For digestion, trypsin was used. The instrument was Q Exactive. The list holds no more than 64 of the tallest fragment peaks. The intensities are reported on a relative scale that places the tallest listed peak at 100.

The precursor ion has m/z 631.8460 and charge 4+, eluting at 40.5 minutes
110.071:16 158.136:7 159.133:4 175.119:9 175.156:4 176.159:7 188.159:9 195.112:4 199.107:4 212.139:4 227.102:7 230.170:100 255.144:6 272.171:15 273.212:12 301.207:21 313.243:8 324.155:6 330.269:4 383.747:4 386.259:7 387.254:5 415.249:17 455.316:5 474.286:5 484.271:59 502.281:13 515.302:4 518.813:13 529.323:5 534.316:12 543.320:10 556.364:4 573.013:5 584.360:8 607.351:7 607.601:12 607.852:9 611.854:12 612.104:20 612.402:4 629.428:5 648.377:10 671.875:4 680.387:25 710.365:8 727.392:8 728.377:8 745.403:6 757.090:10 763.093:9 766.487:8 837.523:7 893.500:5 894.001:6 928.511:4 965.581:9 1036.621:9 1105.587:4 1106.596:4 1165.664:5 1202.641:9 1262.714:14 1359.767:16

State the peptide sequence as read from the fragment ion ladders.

Given a precursor m/z of 631.8460 and a charge of 4+, the neutral mass equals 2523.355 Da.

Start at 19.018 (water plus a proton) and follow the y series from the C-terminus:
y1 175.119: +156.101 = R
y2 272.171: +97.052 = P
y3 629.428: +357.257 = K(+229.16)
y4 766.487: +137.059 = H
y5 837.523: +71.036 = A
y(n) 965.581: +128.058 = a gap (could be Q, or A + G, in either order)
y(n) 1036.621: +71.040 = A
y(n) 1165.664: +129.043 = E
y(n) 1262.714: +97.050 = P
y(n) 1359.767: +97.053 = P
Between the last y ion and the whole peptide (MH+): 1164.60 = a gap (residues unknown)

The b ladder begins at 1.007 (a proton) and is read from the N-terminus:
b1 301.207: +300.200 = A with the terminal +229.16
b2 415.249: +114.042 = N

The complement of y 1359.767 lies 750.35 from b 415.249: a gap (residues unknown)

Sequence with mass gaps: (tmt)-AN[750.35 Da]PPEA[128.058 Da]AHK(tmt)PR.

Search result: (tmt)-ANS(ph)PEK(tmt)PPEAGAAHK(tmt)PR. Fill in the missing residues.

750.35 = S(ph)PEK(tmt) (calculated 750.352)
128.058 = GA (calculated 128.059)
Whole peptide: calculated 2523.357 Da, measured 2523.355.

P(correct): 99%
What each peak is:
110.071	imm H
175.119	y1+
195.112	int. PP
199.107	int. PE-CO
227.102	int. PE
230.170	cleaved tag
255.144	y2-NH3+
272.171	y2+
273.212	a1+
301.207	b1+
324.155	int. PPE
383.747	y4++
387.254	a2+
415.249	b2+
455.316	int. K(tmt)P
484.271	b3-H3PO4+
518.813	y8++
534.316	b6-H3PO4++
573.013	y12+++
584.360	int. PEK(tmt)
607.351	p-H3PO4++++
607.601	p-H3PO4++++ isotope
607.852	p-H3PO4++++ 2nd isotope
612.402	y3-NH3+
629.428	y3+
648.377	y14+++
671.875	y11-NH3++
680.387	y11++
710.365	b5-H3PO4+
766.487	y4+
837.523	y5+
965.581	y7+
1036.621	y8+
1165.664	y9+
1262.714	y10+
1359.767	y11+